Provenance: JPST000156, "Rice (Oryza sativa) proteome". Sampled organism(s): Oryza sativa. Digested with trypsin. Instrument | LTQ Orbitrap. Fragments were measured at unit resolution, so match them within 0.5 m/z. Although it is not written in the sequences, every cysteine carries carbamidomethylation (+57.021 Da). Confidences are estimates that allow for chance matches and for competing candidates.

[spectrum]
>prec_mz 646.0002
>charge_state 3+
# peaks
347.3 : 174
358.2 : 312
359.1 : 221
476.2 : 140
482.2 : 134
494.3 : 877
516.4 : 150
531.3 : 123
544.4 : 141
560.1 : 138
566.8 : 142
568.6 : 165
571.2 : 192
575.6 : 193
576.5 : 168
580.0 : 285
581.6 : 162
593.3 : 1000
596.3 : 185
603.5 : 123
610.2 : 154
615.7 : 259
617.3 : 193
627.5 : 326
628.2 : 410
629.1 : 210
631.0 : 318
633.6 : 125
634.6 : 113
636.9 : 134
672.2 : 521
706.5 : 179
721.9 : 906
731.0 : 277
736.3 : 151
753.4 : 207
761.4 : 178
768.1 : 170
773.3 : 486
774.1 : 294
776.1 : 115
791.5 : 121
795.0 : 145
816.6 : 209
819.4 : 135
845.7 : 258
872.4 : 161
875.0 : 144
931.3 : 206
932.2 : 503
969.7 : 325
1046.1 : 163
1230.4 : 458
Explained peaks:
m/z 347.3: y(3) +TAR
m/z 494.3: y(4) +F
m/z 593.3: y(5) +V
m/z 706.5: y(6) +I
m/z 872.4: b(8)
m/z 1230.4: b(12)
m/z 615.7: b(12)²⁺
m/z 672.2: b(13)²⁺ +I
m/z 721.9: b(14)²⁺ +V
m/z 476.2: y(4)-H2O
Proposed peptide: IAECLIGDETGAIVFTAR [fairly confident]
Modified residues: only the fixed ones | Chemical formula: C84H138N22O28S | Calculated mass: 1934.9772 Da | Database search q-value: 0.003 | Protein match: Os01g0238600 protein (Os01g0238600, A0A0N7KCM7) | Organism: Oryza sativa | Residues whose order the peaks leave open: I1-D8, E9-A12, T16-R18